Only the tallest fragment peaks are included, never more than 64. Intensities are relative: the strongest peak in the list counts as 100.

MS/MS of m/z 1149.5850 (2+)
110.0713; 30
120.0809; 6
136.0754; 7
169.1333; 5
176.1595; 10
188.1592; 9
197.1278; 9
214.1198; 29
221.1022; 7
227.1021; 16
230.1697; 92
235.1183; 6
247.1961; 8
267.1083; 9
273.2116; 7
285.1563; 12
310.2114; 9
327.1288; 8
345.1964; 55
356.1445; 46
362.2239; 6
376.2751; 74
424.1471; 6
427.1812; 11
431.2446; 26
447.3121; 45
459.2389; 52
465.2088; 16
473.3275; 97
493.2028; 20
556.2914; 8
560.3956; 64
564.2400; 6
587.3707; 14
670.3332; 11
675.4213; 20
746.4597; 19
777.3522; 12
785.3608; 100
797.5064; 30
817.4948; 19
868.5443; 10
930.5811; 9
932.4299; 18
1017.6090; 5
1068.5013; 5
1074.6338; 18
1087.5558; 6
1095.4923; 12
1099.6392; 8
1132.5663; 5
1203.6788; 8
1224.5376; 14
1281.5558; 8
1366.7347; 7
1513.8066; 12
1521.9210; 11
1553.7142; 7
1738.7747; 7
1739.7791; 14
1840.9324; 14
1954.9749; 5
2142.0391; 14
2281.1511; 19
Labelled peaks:
376.28 y1 +K(+229.16)
447.31 y2 +A
560.40 y3 +I
675.42 y4 +D
746.46 y5 +A
817.49 y6 +A
930.58 y7 +L
1017.61 y8 +S
1074.63 y9 +G
1203.68 y10 +E
1366.73 y11 +Y
1513.81 y12 +F
345.20 b1 +(+229.16)-D
459.24 b2 +N
556.29 b3 +P
670.33 b4 +N
785.36 b5 +D
932.43 b6 +F
1095.49 b7 +Y
1224.54 b8 +E
1281.56 b9 +G
1738.77 b14
431.24 a2
327.13 int. PND
120.08 imm. F
136.08 imm. Y
230.17 tag ion
1739.78 b14 isotope
Possible sequences:
1. (+229.16)-DNPNDFYEGSLAADIAK(+229.16) - 0.99
Molecular formula: C96[13C]8H158N22[15N]2O34
Precursor error: -1.2 ppm
Matched intensity: 58%
Cleavages seen: 16 of 16
Protein: Gamma-glutamyltransferase (NEMVEDRAFT_v1g189103, A7SF26)
Residues: 235-251
Measured neutral mass: 2297.155 Da
Order not shown by the fragments: none

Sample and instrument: The analysed material came from Nematostella vectensis. Sample conditions: material: decellularized mesoglea (extracellular matrix). Digestion: trypsin. For these measurements the instrument was Q Exactive.